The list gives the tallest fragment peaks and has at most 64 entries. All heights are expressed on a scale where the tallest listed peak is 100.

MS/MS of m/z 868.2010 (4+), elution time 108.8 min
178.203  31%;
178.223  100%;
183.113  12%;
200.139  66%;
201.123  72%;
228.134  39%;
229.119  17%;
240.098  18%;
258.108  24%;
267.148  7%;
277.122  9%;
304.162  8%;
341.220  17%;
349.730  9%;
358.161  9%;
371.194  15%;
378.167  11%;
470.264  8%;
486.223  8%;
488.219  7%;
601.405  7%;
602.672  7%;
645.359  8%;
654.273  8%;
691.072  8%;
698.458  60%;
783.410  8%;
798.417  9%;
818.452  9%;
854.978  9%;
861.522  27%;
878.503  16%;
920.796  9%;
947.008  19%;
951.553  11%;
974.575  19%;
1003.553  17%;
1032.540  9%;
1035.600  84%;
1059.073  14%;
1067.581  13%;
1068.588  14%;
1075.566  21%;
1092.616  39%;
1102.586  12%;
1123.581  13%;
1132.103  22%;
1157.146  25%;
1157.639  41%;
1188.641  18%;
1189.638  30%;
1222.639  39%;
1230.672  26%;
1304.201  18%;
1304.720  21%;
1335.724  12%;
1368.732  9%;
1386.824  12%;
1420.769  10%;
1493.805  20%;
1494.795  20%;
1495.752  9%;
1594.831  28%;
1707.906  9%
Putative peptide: DIEQFTEFFENPAFRPDGLK(gg)LYPTLVIR [99%]
Formula: C162H241N39O46; Calculated monoisotopic mass: 3468.7718 Da; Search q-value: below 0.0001
Interpreted peaks: 201.12 = a2 | 229.12 = b2 | 341.22 = y6-NH3++ | 349.73 = y6++ | 358.16 = b3 | 371.19 = internal-IEQ | 378.17 = internal-FTE | 486.22 = b4 | 601.41 = y5 | 698.46 = y6 | 861.52 = y7 | 951.55 = y15++ | 1035.60 = y17++ | 1092.62 = y18++ | 1157.15 = y19++ | 1157.64 = y19++ 13C | 1230.67 = y20++ | 1304.20 = y21++ | 1368.73 = y22++

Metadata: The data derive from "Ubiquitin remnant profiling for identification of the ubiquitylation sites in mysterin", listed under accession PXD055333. organism=Homo sapiens. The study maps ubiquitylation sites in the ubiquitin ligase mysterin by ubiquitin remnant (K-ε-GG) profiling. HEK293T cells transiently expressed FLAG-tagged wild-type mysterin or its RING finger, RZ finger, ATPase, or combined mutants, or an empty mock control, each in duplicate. Cleavage enzyme: trypsin. Spectra were acquired by HCD fragmentation; the instrument was Orbitrap Fusion Lumos.